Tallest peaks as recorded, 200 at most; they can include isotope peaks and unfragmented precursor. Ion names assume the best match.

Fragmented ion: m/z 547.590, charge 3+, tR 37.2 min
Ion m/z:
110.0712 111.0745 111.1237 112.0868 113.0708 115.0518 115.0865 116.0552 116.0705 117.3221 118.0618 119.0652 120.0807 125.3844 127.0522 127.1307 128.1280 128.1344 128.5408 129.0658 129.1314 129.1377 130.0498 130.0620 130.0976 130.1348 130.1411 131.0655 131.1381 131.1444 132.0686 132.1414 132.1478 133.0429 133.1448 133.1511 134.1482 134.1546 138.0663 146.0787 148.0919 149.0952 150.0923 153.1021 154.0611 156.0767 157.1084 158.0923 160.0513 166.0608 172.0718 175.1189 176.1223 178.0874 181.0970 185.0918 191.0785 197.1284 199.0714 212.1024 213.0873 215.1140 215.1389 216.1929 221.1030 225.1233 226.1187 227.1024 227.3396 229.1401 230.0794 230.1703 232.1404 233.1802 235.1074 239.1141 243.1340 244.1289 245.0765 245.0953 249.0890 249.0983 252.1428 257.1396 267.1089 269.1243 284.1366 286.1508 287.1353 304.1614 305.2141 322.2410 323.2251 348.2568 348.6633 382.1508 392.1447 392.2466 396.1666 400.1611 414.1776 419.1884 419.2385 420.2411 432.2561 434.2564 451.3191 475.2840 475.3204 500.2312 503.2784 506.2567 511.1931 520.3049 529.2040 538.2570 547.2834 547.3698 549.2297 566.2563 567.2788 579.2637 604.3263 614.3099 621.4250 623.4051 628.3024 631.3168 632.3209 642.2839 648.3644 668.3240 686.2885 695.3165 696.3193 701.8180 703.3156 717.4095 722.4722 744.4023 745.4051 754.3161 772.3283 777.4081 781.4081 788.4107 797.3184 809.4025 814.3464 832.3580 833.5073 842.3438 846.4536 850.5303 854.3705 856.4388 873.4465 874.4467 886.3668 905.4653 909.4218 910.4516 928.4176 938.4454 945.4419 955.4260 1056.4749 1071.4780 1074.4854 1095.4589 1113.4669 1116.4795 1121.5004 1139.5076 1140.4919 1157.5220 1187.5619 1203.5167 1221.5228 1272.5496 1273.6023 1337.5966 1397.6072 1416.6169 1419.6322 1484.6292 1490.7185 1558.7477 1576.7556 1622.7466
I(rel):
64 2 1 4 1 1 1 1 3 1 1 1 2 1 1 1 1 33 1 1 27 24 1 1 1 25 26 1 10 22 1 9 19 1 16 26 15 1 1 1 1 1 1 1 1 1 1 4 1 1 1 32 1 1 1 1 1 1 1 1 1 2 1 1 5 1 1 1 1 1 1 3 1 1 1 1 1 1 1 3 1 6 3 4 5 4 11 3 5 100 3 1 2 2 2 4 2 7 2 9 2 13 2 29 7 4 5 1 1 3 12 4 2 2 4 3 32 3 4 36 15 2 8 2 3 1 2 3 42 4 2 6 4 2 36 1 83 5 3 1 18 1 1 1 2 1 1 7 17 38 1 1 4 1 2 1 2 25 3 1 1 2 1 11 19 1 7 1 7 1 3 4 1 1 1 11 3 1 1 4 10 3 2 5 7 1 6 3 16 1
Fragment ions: 175.1189 y1 +R, 304.1614 y2 +E, 419.1884 y3 +D, 566.2563 y4 +F, 703.3156 y5 +H, 832.3580 y6 +E, 945.4419 y7 +L, 1074.4854 y8 +E, 1221.5228 y9 +M[Oxidation], 420.2411 b1 +[TMTpro]-D, 567.2788 b2 +M[Oxidation], 696.3193 b3 +E, 809.4025 b4 +L, 938.4454 b5 +E, 538.2570 b6^2+ +H, 1337.5966 b8 +FD, 157.1084 y1-18, 158.0923 y1-17, 286.1508 y2-18, 287.1353 y2-17, 549.2297 y4-17, 686.2885 y5-17, 814.3464 y6-18, 928.4176 y7-17, 1056.4749 y8-18, 1157.5220 y9-64, 1203.5167 y9-18, 503.2784 b2-64, 632.3209 b3-64, 745.4051 b4-64, 874.4467 b5-64, 1273.6023 b8-64, 392.2466 a1, 668.3240 a3, 781.4081 a4, 910.4516 a5, 215.1389 int(EL-28), 225.1233 int(EL-18), 239.1141 int(EH-28), 243.1340 int(EL), 245.0765 int(DE), 249.0983 int(EH-18), 267.1089 int(EH), 392.1447 int(FDE), 396.1666 int(EHF-18), 400.1611 int(HFD), 414.1776 int(EHF), 529.2040 int(EHFD), 110.0712 H immonium, 112.0868 R-17 immonium, 120.0807 F immonium, 305.2141 cleaved tag, 127.1307 tag reporter, 128.1280 tag reporter, 128.1344 tag reporter, 129.1314 tag reporter, 129.1377 tag reporter, 130.1348 tag reporter, 130.1411 tag reporter, 131.1381 tag reporter, 131.1444 tag reporter, 132.1414 tag reporter, 132.1478 tag reporter, 133.1448 tag reporter, 133.1511 tag reporter, 134.1482 tag reporter, 134.1546 tag reporter, 111.0745 H immonium iso1, 176.1223 y1 iso1
Best candidate: [TMTpro]-DM[Oxidation]ELEHFDER - 99%
Molecular formula: C63[13C]7H106N16[15N]2O25S
Calculated mass: 1639.7473 Da
Explained intensity: 78%
Bond coverage: 9 of 9
Stretches of unproven order: none

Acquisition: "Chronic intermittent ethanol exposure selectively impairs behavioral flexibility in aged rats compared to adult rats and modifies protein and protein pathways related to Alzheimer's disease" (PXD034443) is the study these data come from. Organism: Rattus norvegicus. Conditions of this sample: material: hippocampus; time: aged (70 weeks old at start); tmt mix: ethanol gavage and water gavage rats; fraction: 23. The proteins had been digested by trypsin. Instrument | Q Exactive HF.